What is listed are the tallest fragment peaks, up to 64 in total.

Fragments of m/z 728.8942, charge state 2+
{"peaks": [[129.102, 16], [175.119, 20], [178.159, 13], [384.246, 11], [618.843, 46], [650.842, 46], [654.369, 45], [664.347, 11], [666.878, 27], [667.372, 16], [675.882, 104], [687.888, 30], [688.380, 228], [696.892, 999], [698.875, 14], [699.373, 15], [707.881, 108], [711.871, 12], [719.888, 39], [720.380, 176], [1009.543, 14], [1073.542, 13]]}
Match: RARPAEVGGM(ox)QLR
Assignment confidence: high, 90%
Modified residues: oxidation on M10
Formula: C59H105N23O18S
Calculated monoisotopic mass: 1455.7729 Da
Explained intensity: 69%
Backbone bonds with an ion: 3 of 12
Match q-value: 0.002
Order not shown by the fragments: A2-R3, P4-L12
Labelled peaks:
696.89: p-64^2
720.38: p-17^2
618.84: y12-64^2
650.84: y12^2
719.89: p-18^2
175.12: y1
1009.54: y10-64
1073.54: y10
384.25: b3
664.35: b6-17

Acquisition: The biological source of the sample is Homo sapiens. The sample: material: right atrium biopsy; clinical group: mitral valve regurgitation; fraction: 1. Protein digestion was performed with trypsin. Fragment spectra were generated by HCD and measured on Q Exactive.